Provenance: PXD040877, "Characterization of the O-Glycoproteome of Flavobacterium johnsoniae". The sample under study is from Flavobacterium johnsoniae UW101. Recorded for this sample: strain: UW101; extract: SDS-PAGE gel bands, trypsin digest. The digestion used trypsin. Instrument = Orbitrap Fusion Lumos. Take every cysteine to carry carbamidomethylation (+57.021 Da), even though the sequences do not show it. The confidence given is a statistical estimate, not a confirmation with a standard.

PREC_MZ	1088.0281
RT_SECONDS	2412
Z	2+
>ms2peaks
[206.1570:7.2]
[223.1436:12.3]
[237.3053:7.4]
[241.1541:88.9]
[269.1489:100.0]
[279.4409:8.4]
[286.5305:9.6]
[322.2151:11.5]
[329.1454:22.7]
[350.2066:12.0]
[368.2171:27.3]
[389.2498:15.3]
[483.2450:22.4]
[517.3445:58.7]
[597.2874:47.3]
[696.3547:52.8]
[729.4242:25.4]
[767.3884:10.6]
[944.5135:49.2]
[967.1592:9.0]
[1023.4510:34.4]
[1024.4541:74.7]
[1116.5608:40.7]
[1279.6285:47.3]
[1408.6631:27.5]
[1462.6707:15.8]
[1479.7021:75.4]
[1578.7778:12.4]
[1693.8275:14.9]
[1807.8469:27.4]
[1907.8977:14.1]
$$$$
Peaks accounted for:
mz,ion
269.15,b2
241.15,a2
1479.70,y13
517.34,y4
696.35,b6
944.51,y8
597.29,b5
1279.63,y11
1116.56,y10
1408.66,y12
1807.85,y16
368.22,b3
729.42,y6
329.15,int VDN
483.25,b4
1462.67,y13-NH3
1578.78,y14
350.21,b3-H2O
767.39,b7
Likeliest peptide: (+26)-ELVDNVAEYGDTNPDTRLK
Estimated probability: 90%
Modifications: an acetaldehyde adduct on the N-terminus; Calculated monoisotopic mass: 2174.0491 Da; Mass error: -3.4 ppm; Bond coverage: 11 of 18; Source protein: Aminopeptidase N (Fjoh_1551, A5FJN6); Protein positions: 363-381; Observed mass: 2174.042 Da